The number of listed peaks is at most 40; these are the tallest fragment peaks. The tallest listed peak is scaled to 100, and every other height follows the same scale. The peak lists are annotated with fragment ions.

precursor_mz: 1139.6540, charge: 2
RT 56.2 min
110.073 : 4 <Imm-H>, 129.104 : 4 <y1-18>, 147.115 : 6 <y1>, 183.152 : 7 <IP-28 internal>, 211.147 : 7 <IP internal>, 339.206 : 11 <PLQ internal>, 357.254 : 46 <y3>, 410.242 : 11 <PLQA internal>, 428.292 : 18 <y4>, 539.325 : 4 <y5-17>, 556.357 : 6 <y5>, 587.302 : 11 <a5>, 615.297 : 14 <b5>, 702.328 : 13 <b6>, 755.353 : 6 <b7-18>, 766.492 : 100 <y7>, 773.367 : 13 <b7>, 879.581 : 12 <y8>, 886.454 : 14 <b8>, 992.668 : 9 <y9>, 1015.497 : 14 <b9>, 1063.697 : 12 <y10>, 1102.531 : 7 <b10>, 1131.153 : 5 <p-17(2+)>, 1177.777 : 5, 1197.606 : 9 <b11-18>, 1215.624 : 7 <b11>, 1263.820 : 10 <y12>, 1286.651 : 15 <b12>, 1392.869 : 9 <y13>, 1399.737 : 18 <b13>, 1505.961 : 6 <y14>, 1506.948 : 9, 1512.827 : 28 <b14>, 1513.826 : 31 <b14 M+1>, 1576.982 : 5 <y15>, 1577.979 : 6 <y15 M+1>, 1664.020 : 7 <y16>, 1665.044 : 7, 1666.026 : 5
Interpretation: IYSNHSALESLALIPLQAPLK [high, 99%]
Modified residues: none
Monoisotopic mass: 2277.2733 Da
Precursor error: +8.9 ppm
Bonds covered: 14 of 20
From protein: Phospholipid transfer protein (PLTP, P55058)
Residues: 395-415
Neutral mass: 2277.293 Da
Order taken from the database: I1-H5, P15-L16, P19-L20

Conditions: Sampled organism(s): Homo sapiens. Protease: trypsin. The spectra were recorded with HCD fragmentation.